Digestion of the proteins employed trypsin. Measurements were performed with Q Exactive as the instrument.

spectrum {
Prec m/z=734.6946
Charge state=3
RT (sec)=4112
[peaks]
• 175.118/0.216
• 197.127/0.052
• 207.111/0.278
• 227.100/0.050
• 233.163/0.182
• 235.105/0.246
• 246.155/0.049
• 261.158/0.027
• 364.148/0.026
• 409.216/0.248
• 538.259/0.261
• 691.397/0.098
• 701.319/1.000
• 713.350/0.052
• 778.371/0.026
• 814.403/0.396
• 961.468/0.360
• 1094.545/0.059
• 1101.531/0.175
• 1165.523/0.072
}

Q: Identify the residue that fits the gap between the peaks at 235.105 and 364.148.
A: With a residue mass of 129.043, glutamate (E) matches the gap of 129.043.

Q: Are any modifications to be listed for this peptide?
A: Yes. Reportable: oxidation on M11.

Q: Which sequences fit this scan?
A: YAEAKDVFLGM[+15.9949]FLYEYAR, 99%

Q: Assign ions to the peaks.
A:
  175.118 y1
  207.111 a2
  233.163 int. FL-CO
  235.105 b2
  246.155 y2
  261.158 int. FL
  364.148 b3
  409.216 y3
  538.259 y4
  701.319 y5
  713.350 prec-CH4SO(3+)
  814.403 y6
  961.468 y7
  1094.545 b10
  1101.531 prec(2+)
  1165.523 y9

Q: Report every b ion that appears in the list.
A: b2, b3 and b10.

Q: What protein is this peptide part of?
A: Albumin (ALB, P02768), residues 343 to 360.

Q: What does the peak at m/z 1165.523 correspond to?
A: The ion at m/z 1165.523 is y9, corresponding to the last 9 residues (GMFLYEYAR), charge 1+.